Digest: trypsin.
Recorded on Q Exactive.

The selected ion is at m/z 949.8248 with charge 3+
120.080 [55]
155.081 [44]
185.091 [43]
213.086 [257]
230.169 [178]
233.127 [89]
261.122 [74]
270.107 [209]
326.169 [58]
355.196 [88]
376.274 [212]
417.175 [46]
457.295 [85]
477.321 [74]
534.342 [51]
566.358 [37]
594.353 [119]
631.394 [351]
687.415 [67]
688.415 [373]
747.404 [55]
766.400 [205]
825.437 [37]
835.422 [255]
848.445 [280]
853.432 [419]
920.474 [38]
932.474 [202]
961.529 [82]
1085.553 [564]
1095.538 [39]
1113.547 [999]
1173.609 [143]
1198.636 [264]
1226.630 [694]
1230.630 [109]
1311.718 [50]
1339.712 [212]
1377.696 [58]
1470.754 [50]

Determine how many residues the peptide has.
It contains 22 residues.

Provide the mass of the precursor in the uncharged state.
With 1.00728 as the proton mass, (m/z − 1.00728) × 3 = 2846.453 Da.

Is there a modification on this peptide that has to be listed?
Yes, this peptide has a TMT 6/10/11-plex tag on the N-terminus, carbamidomethylation on C17 and a TMT 6/10/11-plex tag on K22.

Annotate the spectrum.
- 120.08: imm(F)
- 155.08: int. GP
- 185.09: int. SP
- 213.09: int. PD
- 230.17: whole tag
- 233.13: int. PY-CO
- 261.12: int. PY
- 270.11: int. GPD
- 326.17: int. PDI
- 376.27: y1
- 417.18: int. FGPD
- 457.30: b2
- 477.32: y2
- 534.34: y3
- 566.36: a3
- 594.35: b3
- 631.39: y4
- 688.42: y5
- 766.40: b5
- 825.44: a6
- 835.42: b6-H2O
- 848.45: y6
- 853.43: b6
- 932.47: b7-H2O
- 961.53: y7
- 1085.55: a8
- 1095.54: b8-H2O
- 1113.55: b8
- 1173.61: y9
- 1198.64: a9
- 1226.63: b9
- 1230.63: y10
- 1311.72: a10
- 1339.71: b10
- 1377.70: y11
- 1470.75: b11

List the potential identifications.
[TMT6plex]-NLHGDSPYLIMFGPDIC[Carbamidomethyl]GPGTK[TMT6plex]
Estimated confidence: 0.99
Competing matches: none

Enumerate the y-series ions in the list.
y1, y2, y3, y4, y5, y6, y7, y9, y10 and y11.

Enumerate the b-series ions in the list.
b2, b3, b5, b6, b8, b9, b10 and b11.

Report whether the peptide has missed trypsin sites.
No missed sites.